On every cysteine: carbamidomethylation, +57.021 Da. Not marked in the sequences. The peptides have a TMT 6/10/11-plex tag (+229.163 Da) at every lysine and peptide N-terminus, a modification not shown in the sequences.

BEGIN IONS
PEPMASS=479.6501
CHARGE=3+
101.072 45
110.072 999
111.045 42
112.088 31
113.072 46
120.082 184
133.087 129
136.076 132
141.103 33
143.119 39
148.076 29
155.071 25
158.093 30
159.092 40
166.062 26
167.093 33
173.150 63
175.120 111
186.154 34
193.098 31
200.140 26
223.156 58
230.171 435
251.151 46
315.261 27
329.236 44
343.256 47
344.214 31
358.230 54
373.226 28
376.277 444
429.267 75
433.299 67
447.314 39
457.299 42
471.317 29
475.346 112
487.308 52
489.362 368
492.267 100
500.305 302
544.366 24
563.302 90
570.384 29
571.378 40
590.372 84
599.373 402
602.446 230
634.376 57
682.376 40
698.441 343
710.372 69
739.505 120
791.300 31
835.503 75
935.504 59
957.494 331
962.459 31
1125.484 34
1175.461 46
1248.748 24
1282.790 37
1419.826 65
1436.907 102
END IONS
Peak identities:
mz,ion
376.277,y1 +K
489.362,y2 +L
602.446,y3 +L
739.505,y4 +H
358.230,b1 +Q
429.267,b2 +A
500.305,b3 +A
599.373,b4 +V
698.441,b5 +V
835.503,b6 +H
571.378,a4
223.156,internal HL-CO
251.151,internal HL
101.072,immonium Q
110.072,immonium H
230.171,cleaved tag
Leading candidate: QAAVVHLLK
Probability correct: 99%
Mods: only the fixed ones
Elemental formula: C61[13C]8H119N15[15N]2O15
Theoretical neutral mass: 1435.9281 Da
Explained intensity: 59%
Protein's organism: Cupriavidus necator
Precursor neutral mass: 1435.928 Da
Order taken from the database: none

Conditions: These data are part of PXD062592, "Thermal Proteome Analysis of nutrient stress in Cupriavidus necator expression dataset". Taxon: Cupriavidus necator H16. Sample conditions: strain: H16; material: cells. Digested with trypsin. Instrument | Q Exactive. Fragment peaks have been charge-reduced to 1+ wherever their charge could be determined.